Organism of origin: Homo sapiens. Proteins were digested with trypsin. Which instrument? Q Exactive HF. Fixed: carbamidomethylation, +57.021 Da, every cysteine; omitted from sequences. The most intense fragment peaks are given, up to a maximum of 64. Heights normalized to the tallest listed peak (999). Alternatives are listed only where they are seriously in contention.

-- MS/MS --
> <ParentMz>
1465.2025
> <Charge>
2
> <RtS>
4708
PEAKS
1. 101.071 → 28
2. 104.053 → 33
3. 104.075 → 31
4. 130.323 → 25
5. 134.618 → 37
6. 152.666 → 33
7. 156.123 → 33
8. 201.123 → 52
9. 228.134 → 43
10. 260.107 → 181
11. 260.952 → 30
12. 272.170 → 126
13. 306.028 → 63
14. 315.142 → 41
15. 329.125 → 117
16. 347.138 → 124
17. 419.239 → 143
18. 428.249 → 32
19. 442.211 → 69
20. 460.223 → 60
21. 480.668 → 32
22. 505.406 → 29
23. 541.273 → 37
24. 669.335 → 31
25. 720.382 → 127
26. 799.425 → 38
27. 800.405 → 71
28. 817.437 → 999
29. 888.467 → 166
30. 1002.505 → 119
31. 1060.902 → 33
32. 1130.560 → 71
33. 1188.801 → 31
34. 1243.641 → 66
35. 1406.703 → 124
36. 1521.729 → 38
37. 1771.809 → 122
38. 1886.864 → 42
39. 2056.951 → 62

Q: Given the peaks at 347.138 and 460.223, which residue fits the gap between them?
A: The separation is 113.085, consistent with leucine or isoleucine (L/I) at residue mass 113.084.

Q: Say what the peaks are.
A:
mz,ion
817.437,y7
260.107,b2
888.467,y8
419.239,y3
720.382,y6
272.170,y2
1406.703,y12
347.138,b3
1771.809,y15
1002.505,y9
329.125,b3-18
1130.560,y10
800.405,y7-17
442.211,b4-18
1243.641,y11
2056.951,y18
460.223,b4
201.123,internal-SL
228.134,internal-VQ
1886.864,y16
315.142,internal-QW
1521.729,y13
541.273,b5-18
104.053,M immonium
428.249,internal-QSLV
669.335,b6-18
101.071,Q immonium

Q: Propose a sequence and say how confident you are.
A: MQSLVQWGLDSYDYLQNAPPGFFPR (almost certain, 99%)

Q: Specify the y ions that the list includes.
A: y2, y3, y6, y7, y8, y9, y10, y11, y12, y13, y15, y16 and y18.

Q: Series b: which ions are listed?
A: b2, b3 and b4.

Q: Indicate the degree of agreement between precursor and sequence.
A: Compared with the calculated m/z (1465.2025), the error amounts to 0.0 ppm.